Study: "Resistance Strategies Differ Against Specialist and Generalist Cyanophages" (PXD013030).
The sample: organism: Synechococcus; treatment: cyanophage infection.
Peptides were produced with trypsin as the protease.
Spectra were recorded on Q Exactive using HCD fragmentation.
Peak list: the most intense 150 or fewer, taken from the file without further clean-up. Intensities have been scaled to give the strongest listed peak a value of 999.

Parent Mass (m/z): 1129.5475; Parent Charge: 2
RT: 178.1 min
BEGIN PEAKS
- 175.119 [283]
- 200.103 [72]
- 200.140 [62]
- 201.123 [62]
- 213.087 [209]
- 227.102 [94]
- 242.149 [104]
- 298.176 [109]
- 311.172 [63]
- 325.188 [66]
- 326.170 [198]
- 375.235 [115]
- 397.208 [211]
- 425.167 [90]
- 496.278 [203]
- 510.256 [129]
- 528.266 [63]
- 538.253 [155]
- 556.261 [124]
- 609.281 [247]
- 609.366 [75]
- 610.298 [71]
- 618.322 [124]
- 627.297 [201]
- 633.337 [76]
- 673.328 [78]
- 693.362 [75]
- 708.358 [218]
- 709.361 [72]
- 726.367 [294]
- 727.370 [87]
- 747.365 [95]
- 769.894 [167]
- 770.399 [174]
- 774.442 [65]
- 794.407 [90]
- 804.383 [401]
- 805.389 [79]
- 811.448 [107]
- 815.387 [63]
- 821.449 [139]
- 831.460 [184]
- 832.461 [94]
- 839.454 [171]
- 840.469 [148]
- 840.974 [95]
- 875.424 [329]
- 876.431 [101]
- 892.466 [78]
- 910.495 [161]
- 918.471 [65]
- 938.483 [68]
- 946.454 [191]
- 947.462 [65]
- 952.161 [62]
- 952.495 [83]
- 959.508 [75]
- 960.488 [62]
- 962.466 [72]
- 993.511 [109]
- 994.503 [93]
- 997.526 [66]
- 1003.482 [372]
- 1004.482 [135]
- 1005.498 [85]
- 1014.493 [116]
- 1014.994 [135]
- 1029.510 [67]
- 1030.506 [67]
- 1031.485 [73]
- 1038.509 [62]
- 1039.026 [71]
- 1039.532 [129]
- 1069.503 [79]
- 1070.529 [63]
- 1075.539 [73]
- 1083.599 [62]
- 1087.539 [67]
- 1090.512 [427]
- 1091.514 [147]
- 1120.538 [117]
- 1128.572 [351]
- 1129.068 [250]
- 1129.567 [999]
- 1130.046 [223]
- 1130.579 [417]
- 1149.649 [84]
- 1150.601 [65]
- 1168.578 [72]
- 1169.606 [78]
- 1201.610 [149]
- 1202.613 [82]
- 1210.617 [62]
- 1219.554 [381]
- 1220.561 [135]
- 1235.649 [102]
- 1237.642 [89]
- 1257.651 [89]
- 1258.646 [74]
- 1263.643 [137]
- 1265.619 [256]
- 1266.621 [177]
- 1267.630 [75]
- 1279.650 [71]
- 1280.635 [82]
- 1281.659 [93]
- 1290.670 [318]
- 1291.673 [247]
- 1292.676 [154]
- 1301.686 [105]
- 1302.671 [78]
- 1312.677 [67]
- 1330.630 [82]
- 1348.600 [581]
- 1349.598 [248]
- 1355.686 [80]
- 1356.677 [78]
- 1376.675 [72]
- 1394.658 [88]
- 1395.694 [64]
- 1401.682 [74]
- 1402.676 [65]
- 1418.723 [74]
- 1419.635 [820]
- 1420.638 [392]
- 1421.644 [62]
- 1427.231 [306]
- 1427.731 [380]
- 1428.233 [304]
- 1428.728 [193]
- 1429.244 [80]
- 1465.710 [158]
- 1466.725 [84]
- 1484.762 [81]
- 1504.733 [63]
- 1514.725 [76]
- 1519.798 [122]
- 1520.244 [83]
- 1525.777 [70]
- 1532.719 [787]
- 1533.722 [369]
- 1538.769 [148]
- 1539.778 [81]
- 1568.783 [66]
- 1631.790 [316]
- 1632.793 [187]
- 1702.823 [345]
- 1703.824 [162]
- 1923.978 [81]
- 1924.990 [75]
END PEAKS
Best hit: ETPDIAVLAEESGAAGEQDSLR
Probability: 99%
Modified residues: none
Molecular formula: C93H152N26O39
Monoisotopic mass: 2257.0710 Da
Matched intensity: 48%
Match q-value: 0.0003
Observed mass: 2257.080 Da
Residues whose order the peaks leave open: E1-T2, P3-I5, Q18-D19, S20-L21
Explained peaks:
| m/z | ion |
|---|---|
| 175.119 | y(1) |
| 375.235 | y(3) |
| 618.322 | y(5) |
| 747.365 | y(6) |
| 804.383 | y(7) |
| 875.424 | y(8) |
| 946.454 | y(9) |
| 1003.482 | y(10) |
| 1090.512 | y(11) |
| 1219.554 | y(12) |
| 1348.600 | y(13) |
| 1419.635 | y(14) |
| 1532.719 | y(15) |
| 1631.790 | y(16) |
| 1702.823 | y(17) |
| 1014.493 | y(20)^2 |
| 556.261 | b(5) |
| 627.297 | b(6) |
| 726.367 | b(7) |
| 839.454 | b(8) |
| 910.495 | b(9) |
| 1039.532 | b(10) |
| 1168.578 | b(11) |
| 1005.498 | y(20)-18^2 |
| 213.087 | b(2)-18 |
| 425.167 | b(4)-18 |
| 538.253 | b(5)-18 |
| 708.358 | b(7)-18 |
| 821.449 | b(8)-18 |
| 528.266 | a(5) |
| 1120.538 | p-18^2 |
| 200.103 | internal GAA |
| 201.123 | internal SL |
| 326.170 | internal PDI |
| 397.208 | internal PDIA |
| 496.278 | internal PDIAV |
| 709.361 | b(7)-18+i |
| 727.370 | b(7)+i |
| 805.389 | y(7)+i |
| 876.431 | y(8)+i |
| 947.462 | y(9)+i |
| 1004.482 | y(10)+i |
| 1014.994 | y(20)^2+i |
| 1091.514 | y(11)+i |
| 1220.561 | y(12)+i |
| 1349.598 | y(13)+i |
| 1420.638 | y(14)+i |
| 1421.644 | y(14)+2i |
| 1533.722 | y(15)+i |
| 1632.793 | y(16)+i |
| 1703.824 | y(17)+i |